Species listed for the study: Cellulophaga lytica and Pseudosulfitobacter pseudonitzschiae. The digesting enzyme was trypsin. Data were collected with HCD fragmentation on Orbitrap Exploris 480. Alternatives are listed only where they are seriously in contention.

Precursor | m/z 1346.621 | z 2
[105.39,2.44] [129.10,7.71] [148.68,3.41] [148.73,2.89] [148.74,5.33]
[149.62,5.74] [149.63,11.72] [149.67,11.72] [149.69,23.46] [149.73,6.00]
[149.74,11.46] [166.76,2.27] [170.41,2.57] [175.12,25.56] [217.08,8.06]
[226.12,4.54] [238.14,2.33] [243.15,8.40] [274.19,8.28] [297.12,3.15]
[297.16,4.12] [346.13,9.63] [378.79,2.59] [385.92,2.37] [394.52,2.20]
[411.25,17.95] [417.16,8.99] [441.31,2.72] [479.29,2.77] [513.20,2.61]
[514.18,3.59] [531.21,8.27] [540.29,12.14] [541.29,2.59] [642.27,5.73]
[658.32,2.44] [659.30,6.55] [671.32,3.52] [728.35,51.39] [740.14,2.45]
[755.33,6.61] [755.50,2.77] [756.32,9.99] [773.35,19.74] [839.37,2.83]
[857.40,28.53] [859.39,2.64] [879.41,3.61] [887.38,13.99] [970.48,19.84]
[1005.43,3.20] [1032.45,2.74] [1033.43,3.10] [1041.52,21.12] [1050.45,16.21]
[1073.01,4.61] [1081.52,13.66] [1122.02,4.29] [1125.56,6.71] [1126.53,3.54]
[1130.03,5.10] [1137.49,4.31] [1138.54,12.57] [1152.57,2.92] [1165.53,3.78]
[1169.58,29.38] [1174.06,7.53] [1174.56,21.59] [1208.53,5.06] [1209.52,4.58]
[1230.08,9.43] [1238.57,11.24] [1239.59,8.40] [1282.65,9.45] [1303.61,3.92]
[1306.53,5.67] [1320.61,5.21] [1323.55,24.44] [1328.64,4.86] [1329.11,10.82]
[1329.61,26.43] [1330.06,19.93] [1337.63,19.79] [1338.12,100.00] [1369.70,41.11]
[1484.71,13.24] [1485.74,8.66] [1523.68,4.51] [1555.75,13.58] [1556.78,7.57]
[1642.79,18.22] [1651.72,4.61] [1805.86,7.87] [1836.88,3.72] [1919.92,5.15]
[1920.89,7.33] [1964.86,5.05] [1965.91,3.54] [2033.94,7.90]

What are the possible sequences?
SEEANKNNYSADSIQALEGMEHVR [99%]

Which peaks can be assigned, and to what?
175.12 y1, 274.19 y2, 411.25 y3, 540.29 y4, 671.32 y5, 728.35 y6, 857.40 y7, 970.48 y8, 1041.52 y9, 1169.58 y10, 1282.65 y11, 1369.70 y12, 1484.71 y13, 1555.75 y14, 1642.79 y15, 1805.86 y16, 1919.92 y17, 2033.94 y18, 1081.52 y19(2+), 1138.54 y20(2+), 1174.06 y21(2+), 1238.57 y22(2+), 217.08 b2, 346.13 b3, 417.16 b4, 531.21 b5, 659.30 b6, 773.35 b7, 887.38 b8, 1050.45 b9, 1137.49 b10, 1208.53 b11, 1323.55 b12, 1523.68 b14, 1651.72 b15, 1964.86 b18, 839.37 y7-18, 1152.57 y10-17, 1073.01 y19-17(2+), 1130.03 y20-17(2+), 1165.53 y21-17(2+), 1230.08 y22-17(2+), 513.20 b5-18, 514.18 b5-17, 642.27 b6-17, 755.33 b7-18, 756.32 b7-17, 1032.45 b9-18, 1033.43 b9-17, 1306.53 b12-17, 859.39 a8, 1337.63 prec-18(2+), 1338.12 prec-17(2+), 243.15 internal NK

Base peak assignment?
Assignment for m/z 1338.12: prec-17(2+), i.e. the whole peptide after loss of ammonia.

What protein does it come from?
DNA gyrase subunit B (gyrB, F0RGC0, Cellulophaga lytica), residues 2 to 25.

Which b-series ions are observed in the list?
b2, b3, b4, b5, b6, b7, b8, b9, b10, b11, b12, b14, b15 and b18.